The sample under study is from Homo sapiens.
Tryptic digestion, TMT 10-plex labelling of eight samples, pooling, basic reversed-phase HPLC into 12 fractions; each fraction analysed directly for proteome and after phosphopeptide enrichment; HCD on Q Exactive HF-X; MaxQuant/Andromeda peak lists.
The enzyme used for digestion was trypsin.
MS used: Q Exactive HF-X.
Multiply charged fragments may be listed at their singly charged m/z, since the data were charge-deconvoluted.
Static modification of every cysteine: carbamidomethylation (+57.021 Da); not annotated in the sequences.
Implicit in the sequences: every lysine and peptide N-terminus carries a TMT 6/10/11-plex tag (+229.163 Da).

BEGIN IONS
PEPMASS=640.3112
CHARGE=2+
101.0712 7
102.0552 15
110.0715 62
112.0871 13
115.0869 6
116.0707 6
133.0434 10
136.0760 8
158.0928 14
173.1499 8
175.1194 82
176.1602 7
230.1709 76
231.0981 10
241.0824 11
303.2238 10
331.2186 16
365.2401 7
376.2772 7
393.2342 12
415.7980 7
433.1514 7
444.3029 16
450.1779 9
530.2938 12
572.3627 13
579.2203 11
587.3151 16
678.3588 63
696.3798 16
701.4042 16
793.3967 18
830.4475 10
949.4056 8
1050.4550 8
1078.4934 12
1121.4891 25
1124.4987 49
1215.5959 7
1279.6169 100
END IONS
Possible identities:
#1 TLQEECDR [0.99]
PTMs: only the fixed ones | Formula: C48[13C]4H87N14[15N]O20S | Theoretical neutral mass: 1278.6077 Da | Precursor error: +0.1 ppm | Bonds covered: 6 of 7 | Taxon: Homo sapiens
Labelled peaks:
imm Q 101.0712
imm E 102.0552
imm R-NH3 112.0871
imm C(cam) 133.0434
y1-NH3 158.0928
y1 175.1194
whole tag 230.1709
a1 303.2238
b1 331.2186
y3-NH3 433.1514
b2 444.3029
y3 450.1779
b3 572.3627
y4 579.2203
b4 701.4042
b5 830.4475
y7 949.4056
p 1279.6169